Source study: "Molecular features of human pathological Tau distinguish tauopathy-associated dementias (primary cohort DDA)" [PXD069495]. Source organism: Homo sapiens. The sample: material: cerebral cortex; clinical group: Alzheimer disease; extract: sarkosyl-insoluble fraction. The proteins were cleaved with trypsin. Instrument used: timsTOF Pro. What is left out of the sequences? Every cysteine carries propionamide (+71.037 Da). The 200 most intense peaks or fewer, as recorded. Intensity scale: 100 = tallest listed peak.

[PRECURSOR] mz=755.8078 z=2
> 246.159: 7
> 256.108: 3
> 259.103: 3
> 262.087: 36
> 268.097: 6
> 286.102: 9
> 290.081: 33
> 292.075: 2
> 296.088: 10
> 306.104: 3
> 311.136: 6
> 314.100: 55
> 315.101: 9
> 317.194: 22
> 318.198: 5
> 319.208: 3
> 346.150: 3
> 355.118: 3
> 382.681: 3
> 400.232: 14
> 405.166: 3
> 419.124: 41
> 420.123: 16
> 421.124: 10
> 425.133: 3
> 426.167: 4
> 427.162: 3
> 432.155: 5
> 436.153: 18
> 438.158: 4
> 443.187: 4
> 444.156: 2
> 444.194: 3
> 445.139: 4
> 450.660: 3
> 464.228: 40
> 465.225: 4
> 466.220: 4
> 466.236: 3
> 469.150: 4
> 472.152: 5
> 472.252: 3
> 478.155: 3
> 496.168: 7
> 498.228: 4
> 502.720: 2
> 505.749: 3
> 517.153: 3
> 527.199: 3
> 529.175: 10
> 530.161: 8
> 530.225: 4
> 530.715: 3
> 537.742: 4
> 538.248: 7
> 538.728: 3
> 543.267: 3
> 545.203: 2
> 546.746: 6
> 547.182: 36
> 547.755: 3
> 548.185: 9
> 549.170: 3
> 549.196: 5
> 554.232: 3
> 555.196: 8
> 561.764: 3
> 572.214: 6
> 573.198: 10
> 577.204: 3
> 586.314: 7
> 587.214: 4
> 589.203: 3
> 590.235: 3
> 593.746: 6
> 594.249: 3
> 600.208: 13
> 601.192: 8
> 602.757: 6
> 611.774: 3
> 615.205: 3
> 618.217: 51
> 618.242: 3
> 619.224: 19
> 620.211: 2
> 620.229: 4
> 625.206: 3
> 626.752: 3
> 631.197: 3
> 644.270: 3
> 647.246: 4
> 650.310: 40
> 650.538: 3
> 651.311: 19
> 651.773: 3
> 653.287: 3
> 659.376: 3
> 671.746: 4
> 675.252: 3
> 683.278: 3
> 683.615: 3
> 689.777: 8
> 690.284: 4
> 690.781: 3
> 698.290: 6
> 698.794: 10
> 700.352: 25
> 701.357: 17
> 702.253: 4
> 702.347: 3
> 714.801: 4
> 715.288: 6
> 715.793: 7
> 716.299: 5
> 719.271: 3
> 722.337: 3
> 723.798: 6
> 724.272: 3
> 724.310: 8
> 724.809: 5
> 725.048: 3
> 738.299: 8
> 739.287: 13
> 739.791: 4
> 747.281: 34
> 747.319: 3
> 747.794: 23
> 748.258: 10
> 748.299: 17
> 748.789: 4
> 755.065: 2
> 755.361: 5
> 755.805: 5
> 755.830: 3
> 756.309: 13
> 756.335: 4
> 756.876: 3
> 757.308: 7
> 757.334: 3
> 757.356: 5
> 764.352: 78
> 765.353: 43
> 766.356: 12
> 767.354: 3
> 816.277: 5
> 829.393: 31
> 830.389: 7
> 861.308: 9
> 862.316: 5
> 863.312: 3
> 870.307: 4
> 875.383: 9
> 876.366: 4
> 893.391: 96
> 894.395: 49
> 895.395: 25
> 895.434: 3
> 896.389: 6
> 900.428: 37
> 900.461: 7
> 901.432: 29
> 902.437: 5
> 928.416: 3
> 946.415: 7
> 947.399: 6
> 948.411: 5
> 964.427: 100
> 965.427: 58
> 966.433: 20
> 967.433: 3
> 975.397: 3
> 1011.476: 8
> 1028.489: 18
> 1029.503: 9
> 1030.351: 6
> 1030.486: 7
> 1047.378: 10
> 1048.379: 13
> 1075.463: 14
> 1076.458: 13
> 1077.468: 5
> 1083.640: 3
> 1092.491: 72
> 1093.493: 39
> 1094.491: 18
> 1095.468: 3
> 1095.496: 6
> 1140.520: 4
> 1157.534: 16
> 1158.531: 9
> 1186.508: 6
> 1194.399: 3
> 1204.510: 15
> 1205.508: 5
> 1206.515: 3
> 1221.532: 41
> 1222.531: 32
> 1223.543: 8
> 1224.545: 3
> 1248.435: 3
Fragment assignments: 246.16 -> y2 | 317.19 -> y3 | 464.23 -> y4 | 650.31 -> y5 | 764.35 -> y6 | 382.68 -> y6^2+ | 893.39 -> y7 | 964.43 -> y8 | 1092.49 -> y9 | 546.75 -> y9^2+ | 1221.53 -> y10 | 698.29 -> y11^2+ | 290.08 -> b2 | 419.12 -> b3 | 547.18 -> b4 | 618.22 -> b5 | 861.31 -> b7 | 1047.38 -> b8 | 1194.40 -> b9 | 400.23 -> y4-CH4SO | 586.31 -> y5-CH4SO | 700.35 -> y6-CH4SO | 747.32 -> y6-NH3 | 829.39 -> y7-CH4SO | 875.38 -> y7-H2O | 876.37 -> y7-NH3 | 900.43 -> y8-CH4SO | 946.42 -> y8-H2O | 947.40 -> y8-NH3 | 1028.49 -> y9-CH4SO | 1075.46 -> y9-NH3 | 537.74 -> y9-H2O^2+ | 1157.53 -> y10-CH4SO | 1204.51 -> y10-NH3 | 602.76 -> y10-NH3^2+ | 689.78 -> y11-NH3^2+ | 529.18 -> b4-H2O | 530.16 -> b4-NH3 | 600.21 -> b5-H2O | 601.19 -> b5-NH3 | 1030.35 -> b8-NH3 | 1248.44 -> b10-NH3 | 262.09 -> a2 | 747.28 -> parent-NH3^2+ | 755.81 -> parent^2+ | 432.16 -> internal CEQ | 443.19 -> internal QAEN | 577.20 -> internal ENWM[Oxidation] | 318.20 -> y3 isotope | 548.19 -> b4 isotope | 619.22 -> b5 isotope | 620.23 -> b5 2nd isotope | 651.31 -> y5 isotope | 690.28 -> y11-NH3^2+ isotope | 690.78 -> y11-NH3^2+ 2nd isotope | 698.79 -> y11^2+ isotope | 701.36 -> y6-CH4SO isotope | 765.35 -> y6 isotope | 766.36 -> y6 2nd isotope | 767.35 -> y6 3rd isotope | 830.39 -> y7-CH4SO isotope | 862.32 -> b7 isotope | 863.31 -> b7 2nd isotope | 894.40 -> y7 isotope | 895.40 -> y7 2nd isotope | 901.43 -> y8-CH4SO isotope | 902.44 -> y8-CH4SO 2nd isotope | 948.41 -> y8-NH3 isotope | 965.43 -> y8 isotope | 966.43 -> y8 2nd isotope | 967.43 -> y8 3rd isotope | 1076.46 -> y9-NH3 isotope | 1077.47 -> y9-NH3 2nd isotope | 1093.49 -> y9 isotope | 1094.49 -> y9 2nd isotope | 1095.50 -> y9 3rd isotope | 1158.53 -> y10-CH4SO isotope | 1205.51 -> y10-NH3 isotope | 1206.52 -> y10-NH3 2nd isotope | 1222.53 -> y10 isotope | 1223.54 -> y10 2nd isotope | 1224.55 -> y10 3rd isotope
Peptide candidates:
* DCEQAENWM[Oxidation]AAR (firm)
Precursor mass error: +2.2 ppm | Intensity explained: 71% | Bond coverage: 10 of 11 | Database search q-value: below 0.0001 | From protein: Spectrin alpha chain, non-erythrocytic 1 (SPTAN1, Q13813) | Protein's organism: Homo sapiens | Observed mass: 1509.601 Da